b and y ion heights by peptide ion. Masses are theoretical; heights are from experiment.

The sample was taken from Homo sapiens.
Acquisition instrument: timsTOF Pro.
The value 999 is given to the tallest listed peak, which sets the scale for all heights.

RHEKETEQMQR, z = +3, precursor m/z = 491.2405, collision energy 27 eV
276.156 741 b4^2
294.167 278 b2
303.178 999 y2
340.677 947 b5^2
391.201 474 b6^2
423.210 113 b3
434.218 371 y3
519.752 433 b8^2
551.305 711 b4
562.277 711 y4
585.272 360 b9^2
680.347 227 b5
691.319 381 y5
781.395 237 b6
792.367 639 y6
910.438 103 b7
921.409 227 y7

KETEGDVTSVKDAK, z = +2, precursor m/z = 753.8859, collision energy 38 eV
218.150 999 y2
333.177 269 y3
359.193 307 b3
461.272 500 y4
488.235 538 b4
545.257 154 b5
560.340 320 y5
660.284 166 b6
748.420 461 y7
759.352 154 b7
847.488 295 y8
860.400 295 b8
947.432 500 b9
962.515 307 y9
1019.537 141 y10
1046.500 410 b10
1174.595 128 b11
1249.627 781 y12
1378.670 295 y13

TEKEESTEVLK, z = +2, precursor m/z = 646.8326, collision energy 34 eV
231.098 224 b2
260.197 480 y2
359.193 168 b3
359.265 448 y3
488.235 783 b4
488.308 536 y4
589.356 80 y5
617.278 576 b5
676.388 192 y6
704.310 112 b6
805.357 431 b7
805.430 807 y7
934.400 416 b8
934.473 999 y8
1033.468 168 b9
1062.568 440 y9
1146.552 224 b10

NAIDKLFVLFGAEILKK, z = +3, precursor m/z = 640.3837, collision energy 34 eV
275.208 142 y2
299.171 241 b3
328.192 142 b6^2
351.231 308 y6^2
379.742 123 y7^2
388.292 265 y3
414.198 189 b4
453.276 360 y8^2
501.376 492 y4
509.818 256 y9^2
542.293 166 b5
559.353 62 y10^2
630.419 298 y5
645.366 109 b12^2
655.377 294 b6
689.429 175 y12^2
701.456 497 y6
753.476 502 y13^2
758.477 999 y7
766.430 251 b14^2
802.446 990 b7
810.990 232 y14^2
867.532 417 y15^2
901.514 412 b8
903.050 204 y16^2
905.545 521 y8
1014.598 57 b9
1018.630 270 y9
1117.698 142 y10
1161.667 241 b10
1264.766 275 y11
1377.850 104 y12
1418.768 114 b13

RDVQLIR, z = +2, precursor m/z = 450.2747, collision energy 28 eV
272.135 256 b2
288.203 354 y2
371.204 269 b3
401.287 290 y3
499.262 611 b4
529.346 239 y4
612.346 999 b5
628.414 504 y5
725.430 278 b6
743.441 235 y6

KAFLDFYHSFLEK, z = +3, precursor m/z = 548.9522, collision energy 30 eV
200.139 102 b2
276.155 361 y2
312.174 92 y5^2
347.208 398 b3
380.703 879 y6^2
460.292 518 b4
462.235 490 y7^2
511.758 999 b8^2
535.769 629 y8^2
536.308 675 y4
555.274 611 b9^2
575.319 407 b5
593.282 268 y9^2
623.340 684 y5
628.809 611 b10^2
649.824 666 y10^2
722.387 342 b6
723.359 823 y11^2
749.872 185 b12^2
758.877 694 y12^2
760.399 943 y6
885.451 435 b7
923.462 379 y7
1070.531 204 y8
1109.542 250 b9
1185.557 481 y9